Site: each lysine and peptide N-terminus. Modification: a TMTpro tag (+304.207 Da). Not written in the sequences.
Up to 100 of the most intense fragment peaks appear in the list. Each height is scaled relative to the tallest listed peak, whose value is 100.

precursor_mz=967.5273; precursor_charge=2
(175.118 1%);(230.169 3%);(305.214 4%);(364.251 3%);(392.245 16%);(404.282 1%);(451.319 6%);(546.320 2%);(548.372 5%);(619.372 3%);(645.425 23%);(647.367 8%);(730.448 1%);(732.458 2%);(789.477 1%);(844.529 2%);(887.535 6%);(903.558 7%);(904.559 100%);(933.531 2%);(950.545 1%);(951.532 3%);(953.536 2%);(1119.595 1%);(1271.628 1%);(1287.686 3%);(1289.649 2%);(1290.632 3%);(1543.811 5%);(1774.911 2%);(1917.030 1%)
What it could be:
  SPGTPAGEGSGSPPK (0.99)
Modified residues: only the fixed ones
Elemental formula: C71[13C]14H138N18[15N]4O28
Theoretical neutral mass: 1933.0402 Da
Mass error: -0.1 ppm
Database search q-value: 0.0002
Precursor neutral mass: 1933.040 Da
Residues whose order the peaks leave open: P2-G3, P5-A6, G7-E8, G9-S10
Fragment matches:
ion	m/z
whole tag	305.21
a(1)	364.25
b(1)	392.25
y(1)	451.32
b(3)	546.32
y(2)	548.37
a(4)	619.37
y(3)	645.43
b(4)	647.37
y(4)	732.46
y(5)	789.48
y(7)	933.53
y(9)	1119.60
b(12)-H2O	1271.63
y(11)	1287.69

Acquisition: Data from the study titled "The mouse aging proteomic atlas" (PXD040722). Sample origin: Mus musculus. Sample conditions: strain: C57BL/6J; genotype: wild type; mixed in run: ages 6, 15, 24 and 30 months. The digestion used trypsin. Which instrument? Orbitrap Fusion Lumos.